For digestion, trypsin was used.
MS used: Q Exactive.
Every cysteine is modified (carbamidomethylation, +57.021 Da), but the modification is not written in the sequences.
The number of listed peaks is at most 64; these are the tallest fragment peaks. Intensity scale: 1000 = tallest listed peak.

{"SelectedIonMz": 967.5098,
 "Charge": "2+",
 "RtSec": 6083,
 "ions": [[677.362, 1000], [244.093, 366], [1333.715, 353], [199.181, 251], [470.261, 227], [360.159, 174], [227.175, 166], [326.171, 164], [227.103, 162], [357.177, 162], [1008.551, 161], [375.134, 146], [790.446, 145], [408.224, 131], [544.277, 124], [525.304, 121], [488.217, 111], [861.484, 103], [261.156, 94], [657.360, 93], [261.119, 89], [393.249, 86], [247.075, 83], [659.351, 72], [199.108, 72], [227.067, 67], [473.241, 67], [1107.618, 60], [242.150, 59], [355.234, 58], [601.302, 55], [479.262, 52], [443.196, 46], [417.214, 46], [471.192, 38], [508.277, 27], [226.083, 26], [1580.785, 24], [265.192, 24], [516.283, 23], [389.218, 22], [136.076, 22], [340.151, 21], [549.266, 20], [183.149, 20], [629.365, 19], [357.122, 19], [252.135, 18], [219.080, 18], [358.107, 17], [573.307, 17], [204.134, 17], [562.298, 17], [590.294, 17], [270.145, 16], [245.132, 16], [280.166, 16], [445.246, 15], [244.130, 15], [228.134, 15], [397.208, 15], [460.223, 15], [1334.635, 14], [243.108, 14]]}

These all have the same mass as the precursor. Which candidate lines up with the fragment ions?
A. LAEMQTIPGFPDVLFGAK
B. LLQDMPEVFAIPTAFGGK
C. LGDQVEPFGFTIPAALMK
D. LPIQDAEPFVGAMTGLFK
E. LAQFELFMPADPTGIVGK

Candidate B: LLQDMPEVFAIPTAFGGK. The b and y ion matches total 0 for A, 14 for B, 0 for C, 0 for D and 1 for E.

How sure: 99%
Identified fragments:
199.108,PT internal
199.181,a2
204.134,y2
219.080,DM-CO internal
227.103,PE internal
227.175,b2
242.150,LQ internal
244.093,QD internal
244.130,y3-NH3
247.075,DM internal
252.135,PTA-H2O internal
261.156,y3
270.145,PTA internal
326.171,PEV internal
355.234,b3
357.177,LQD internal
375.134,QDM internal
408.224,y4
417.214,PTAF internal
470.261,b4
473.241,PEVF internal
479.262,y5
488.217,LQDM internal
544.277,PEVFA internal
562.298,y6-H2O
573.307,a5
601.302,b5
657.360,PEVFAI internal
659.351,y7-H2O
677.362,y7
790.446,y8
861.484,y9
1008.551,y10
1107.618,y11
1333.715,y13